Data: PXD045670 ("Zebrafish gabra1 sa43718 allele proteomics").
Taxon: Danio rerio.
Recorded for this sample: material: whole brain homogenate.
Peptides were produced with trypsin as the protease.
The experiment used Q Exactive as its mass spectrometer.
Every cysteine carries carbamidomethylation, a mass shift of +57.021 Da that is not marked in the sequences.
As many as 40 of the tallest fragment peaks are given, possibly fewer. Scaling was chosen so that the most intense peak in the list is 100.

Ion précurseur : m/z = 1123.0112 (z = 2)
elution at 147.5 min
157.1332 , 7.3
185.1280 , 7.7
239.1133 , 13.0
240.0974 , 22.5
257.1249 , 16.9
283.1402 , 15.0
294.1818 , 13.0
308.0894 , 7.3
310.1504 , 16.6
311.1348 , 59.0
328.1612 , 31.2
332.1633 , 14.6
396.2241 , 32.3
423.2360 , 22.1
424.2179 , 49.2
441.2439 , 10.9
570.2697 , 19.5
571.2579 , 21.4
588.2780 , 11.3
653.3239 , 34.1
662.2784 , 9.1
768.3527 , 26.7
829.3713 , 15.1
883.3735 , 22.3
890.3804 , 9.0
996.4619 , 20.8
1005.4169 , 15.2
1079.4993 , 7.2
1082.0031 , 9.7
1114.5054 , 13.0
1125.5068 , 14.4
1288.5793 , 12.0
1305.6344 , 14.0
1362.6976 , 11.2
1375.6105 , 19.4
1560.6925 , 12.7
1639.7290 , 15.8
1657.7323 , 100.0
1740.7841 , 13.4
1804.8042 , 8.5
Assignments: 1657.7323 = y15, 311.1348 = b3-NH3, 424.2179 = b4-NH3, 653.3239 = y6, 328.1612 = b3, 768.3527 = y7, 240.0974 = b2-NH3, 883.3735 = y8, 423.2360 = b4-H2O, 571.2579 = b5-NH3, 996.4619 = y9, 570.2697 = b5-H2O, 1375.6105 = y12, 257.1249 = b2, 310.1504 = b3-H2O, 1639.7290 = y15-H2O, 829.3713 = y15++, 283.1402 = int(PGQ), 332.1633 = int(AIM(ox)), 1125.5068 = y10, 294.1818 = y2, 1114.5054 = prec-NH3++, 239.1133 = b2-H2O, 1560.6925 = y14, 1288.5793 = y11, 588.2780 = b5, 441.2439 = b4, 662.2784 = int(PGQSYE), 185.1280 = int(AI), 157.1332 = int(AI-CO)
Likeliest peptide: QQAIM(ox)PGQSYELDDGTNSFK
Assignment confidence: secure
Chemical formula: C95H145N25O36S; Explained intensity: 84%; Bonds covered: 13 of 19; From protein: Heterogeneous nuclear ribonucleoprotein L2 (hnrnpl2, A8KC22); Location: 386-405; Taxon: Danio rerio; Observed mass: 2244.008 Da